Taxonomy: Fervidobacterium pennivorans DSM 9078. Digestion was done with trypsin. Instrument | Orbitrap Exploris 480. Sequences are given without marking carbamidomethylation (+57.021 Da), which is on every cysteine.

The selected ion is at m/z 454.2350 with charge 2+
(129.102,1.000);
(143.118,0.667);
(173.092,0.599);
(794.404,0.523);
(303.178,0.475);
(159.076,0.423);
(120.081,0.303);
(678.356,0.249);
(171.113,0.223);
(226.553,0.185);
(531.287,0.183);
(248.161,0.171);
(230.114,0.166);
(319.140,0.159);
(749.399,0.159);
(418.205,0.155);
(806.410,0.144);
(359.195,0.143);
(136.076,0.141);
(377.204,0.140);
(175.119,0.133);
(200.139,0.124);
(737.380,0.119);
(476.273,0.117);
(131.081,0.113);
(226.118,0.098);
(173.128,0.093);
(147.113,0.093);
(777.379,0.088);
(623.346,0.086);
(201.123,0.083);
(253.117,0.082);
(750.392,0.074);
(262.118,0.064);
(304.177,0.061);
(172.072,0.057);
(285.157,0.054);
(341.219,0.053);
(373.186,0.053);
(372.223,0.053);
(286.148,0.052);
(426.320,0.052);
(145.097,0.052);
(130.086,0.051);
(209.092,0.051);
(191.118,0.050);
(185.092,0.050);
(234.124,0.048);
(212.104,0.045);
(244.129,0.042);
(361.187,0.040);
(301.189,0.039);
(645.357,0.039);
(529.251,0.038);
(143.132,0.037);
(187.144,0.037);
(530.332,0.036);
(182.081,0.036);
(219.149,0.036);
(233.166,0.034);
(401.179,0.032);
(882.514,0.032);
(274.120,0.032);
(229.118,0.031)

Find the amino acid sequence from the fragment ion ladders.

Taking the precursor at m/z 454.2350 with its charge of 2+, we get a neutral mass of 906.455 Da.

y ions in order from the C-terminus, measured from water plus a proton (19.018):
y1 175.119: +156.101 = R
y2 303.178: +128.059 = Q
y3 418.205: +115.027 = D
y4 531.287: +113.082 = L/I
y5 678.356: +147.069 = F
y6 749.399: +71.043 = A
y7 806.410: +57.011 = G
The last y ion falls 101.05 short of MH+, which corresponds to T

b series, read from the N-terminus, beginning at a proton (1.007):
b2 159.076: +158.069 = a mass that would fit A + S, or G + T
b3 230.114: +71.038 = A

TGAFLDQR is the matched peptide, and its calculated mass is 906.456 Da. The ladders do not distinguish L from I.

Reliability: secure, 99%
Fragment annotation: 303.18: y2 | 159.08: b2 | 120.08: imm. F | 678.36: y5 | 531.29: y4 | 230.11: b3 | 749.40: y6 | 418.21: y3 | 806.41: y7 | 175.12: y1 | 131.08: a2 | 286.15: y2-NH3 | 212.10: b3-H2O | 401.18: y3-NH3
Probably co-isolated: IGNFVETK, 2+, precursor 454.25. Ions: 147.11: y1 | 171.11: b2 | 248.16: y2 | 285.16: b3 | 377.20: y3 | 476.27: y4 | 737.38: y6 | 794.40: y7